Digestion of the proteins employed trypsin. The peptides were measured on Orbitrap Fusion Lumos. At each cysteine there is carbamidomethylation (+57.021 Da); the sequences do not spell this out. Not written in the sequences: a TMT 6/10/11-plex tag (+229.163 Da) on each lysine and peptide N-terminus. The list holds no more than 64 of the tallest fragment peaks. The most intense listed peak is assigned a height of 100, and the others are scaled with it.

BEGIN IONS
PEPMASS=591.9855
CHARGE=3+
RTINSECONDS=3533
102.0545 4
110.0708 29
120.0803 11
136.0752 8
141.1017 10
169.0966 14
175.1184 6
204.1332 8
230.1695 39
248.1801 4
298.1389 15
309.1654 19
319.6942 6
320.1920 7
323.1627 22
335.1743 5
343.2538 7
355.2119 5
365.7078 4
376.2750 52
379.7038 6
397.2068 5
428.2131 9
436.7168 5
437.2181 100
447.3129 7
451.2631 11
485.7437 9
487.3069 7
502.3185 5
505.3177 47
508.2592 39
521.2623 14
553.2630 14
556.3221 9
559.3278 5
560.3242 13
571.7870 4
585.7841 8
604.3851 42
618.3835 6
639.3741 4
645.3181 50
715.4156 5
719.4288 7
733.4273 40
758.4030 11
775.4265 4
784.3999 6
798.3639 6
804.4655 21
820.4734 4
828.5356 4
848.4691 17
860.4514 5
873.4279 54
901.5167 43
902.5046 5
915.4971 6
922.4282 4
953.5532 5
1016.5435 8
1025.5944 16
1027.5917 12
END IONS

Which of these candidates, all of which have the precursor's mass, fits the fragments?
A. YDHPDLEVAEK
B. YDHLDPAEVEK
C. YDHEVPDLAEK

B. In terms of matched b and y ions, the counts are 7 for A, 18 for B and 11 for C.

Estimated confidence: 99%
Labelled peaks: b5(2+) (437.2181) | b5 (873.4279) | y1 (376.2750) | b3 (645.3181) | y2 (505.3177) | y6 (901.5167) | y3 (604.3851) | y4 (733.4273) | cleaved tag (230.1695) | b2 (508.2592) | immonium H (110.0708) | b3(2+) (323.1627) | y5 (804.4655) | internal PAE (298.1389) | b7(2+) (521.2623) | internal PA (169.0966) | b4 (758.4030) | y6(2+) (451.2631) | internal PA-28 (141.1017) | b6(2+) (485.7437) | b5-18(2+) (428.2131) | b8(2+) (585.7841) | immonium Y (136.0752) | y7 (1016.5435) | y2-18 (487.3069) | b4(2+) (379.7038) | y4-18 (715.4156) | internal LDPA (397.2068) | immonium E (102.0545)